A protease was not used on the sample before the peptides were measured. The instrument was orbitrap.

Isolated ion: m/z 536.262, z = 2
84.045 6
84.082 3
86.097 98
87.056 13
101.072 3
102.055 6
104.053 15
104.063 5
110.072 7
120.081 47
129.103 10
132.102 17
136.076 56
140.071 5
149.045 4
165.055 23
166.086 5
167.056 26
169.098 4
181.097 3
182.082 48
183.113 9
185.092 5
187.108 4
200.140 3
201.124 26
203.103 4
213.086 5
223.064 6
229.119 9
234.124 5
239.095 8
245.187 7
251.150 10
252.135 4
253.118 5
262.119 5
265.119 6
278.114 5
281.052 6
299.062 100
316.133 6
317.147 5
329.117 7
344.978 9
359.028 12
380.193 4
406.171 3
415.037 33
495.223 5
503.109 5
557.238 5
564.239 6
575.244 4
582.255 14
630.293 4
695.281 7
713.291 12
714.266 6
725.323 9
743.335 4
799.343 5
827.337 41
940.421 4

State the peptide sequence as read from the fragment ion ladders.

With a charge of 2+, the precursor at m/z 536.262 amounts to 1070.509 Da as a neutral molecule.

The b ions, taken from the N-terminus, build up from a proton (1.007):
b2 251.150: +250.143 = a gap that fits H + L/I (order open)
b3 380.193: +129.043 = E
b4 495.223: +115.030 = D
b5 582.255: +87.032 = S
b6 713.291: +131.036 = M
b7 827.337: +114.046 = N
b8 940.421: +113.084 = L/I
Delta mass, final b ion to full peptide (MH+ minus water): 113.09 = L/I

Sequence with mass gaps: (250.143 Da)EDSMNLL. Each L may be isoleucine.

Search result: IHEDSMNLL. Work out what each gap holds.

- IH: calculated 250.143, observed 250.143
Calculated mass 1070.507 Da; observed 1070.509 Da.

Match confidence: confident, 99%
Marked peaks: y1 = 132.102; y2 = 245.187; b2 = 251.150; b3 = 380.193; b4 = 495.223; b5 = 582.255; b6 = 713.291; b7 = 827.337; b8 = 940.421; b5-H2O = 564.239; b6-H2O = 695.281; a7 = 799.343; imm. E-H2O = 84.045; imm. L/I = 86.097; imm. N = 87.056; imm. E = 102.055; imm. M = 104.053; imm. H = 110.072